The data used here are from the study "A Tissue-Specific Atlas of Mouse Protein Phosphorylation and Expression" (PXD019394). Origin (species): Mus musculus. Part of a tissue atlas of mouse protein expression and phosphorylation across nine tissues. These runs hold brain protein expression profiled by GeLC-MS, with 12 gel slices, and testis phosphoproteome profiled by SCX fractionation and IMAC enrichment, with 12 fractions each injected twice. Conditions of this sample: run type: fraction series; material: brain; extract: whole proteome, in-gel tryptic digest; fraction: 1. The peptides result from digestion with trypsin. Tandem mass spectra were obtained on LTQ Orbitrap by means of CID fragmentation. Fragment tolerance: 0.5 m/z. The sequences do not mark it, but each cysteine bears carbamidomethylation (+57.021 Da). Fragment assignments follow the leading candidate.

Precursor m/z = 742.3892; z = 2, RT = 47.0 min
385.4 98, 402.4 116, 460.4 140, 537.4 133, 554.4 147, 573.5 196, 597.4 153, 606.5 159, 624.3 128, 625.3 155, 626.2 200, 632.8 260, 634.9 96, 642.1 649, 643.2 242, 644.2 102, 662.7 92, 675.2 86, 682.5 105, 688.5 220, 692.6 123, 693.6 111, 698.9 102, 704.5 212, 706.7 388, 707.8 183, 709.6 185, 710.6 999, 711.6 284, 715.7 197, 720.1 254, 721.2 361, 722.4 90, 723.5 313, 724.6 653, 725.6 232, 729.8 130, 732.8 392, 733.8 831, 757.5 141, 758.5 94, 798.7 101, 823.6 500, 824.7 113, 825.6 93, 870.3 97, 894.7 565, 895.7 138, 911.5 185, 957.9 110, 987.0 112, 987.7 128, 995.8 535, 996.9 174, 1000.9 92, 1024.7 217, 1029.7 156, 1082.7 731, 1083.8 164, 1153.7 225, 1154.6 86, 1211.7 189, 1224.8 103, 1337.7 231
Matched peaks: y4 = 460.4, y5 = 573.5, y6 = 710.6, y7 = 823.6, y8 = 894.7, y9 = 995.8, y10 = 1082.7, y11 = 1211.7, y11(2+) = 606.5, y12(2+) = 642.1, b4 = 402.4, b9 = 911.5, b10 = 1024.7, b11 = 1153.7, b12 = 1224.8, b13 = 1337.7, y6-H2O = 692.6, b8-NH3 = 757.5, precursor-H2O(2+) = 733.8, y6 isotope = 711.6, y7 isotope = 824.7, y8 isotope = 895.7, y9 isotope = 996.9, y10 isotope = 1083.8, b11 isotope = 1154.6
Proposed peptides:
1. SNAESTAIHLEALK: almost certain, 99%
Modified residues: none; Precursor mass error: -2.7 ppm; Intensity explained: 53%; From protein: Nesprin-1 (Syne1, Q6ZWR6); Protein positions: 4264-4277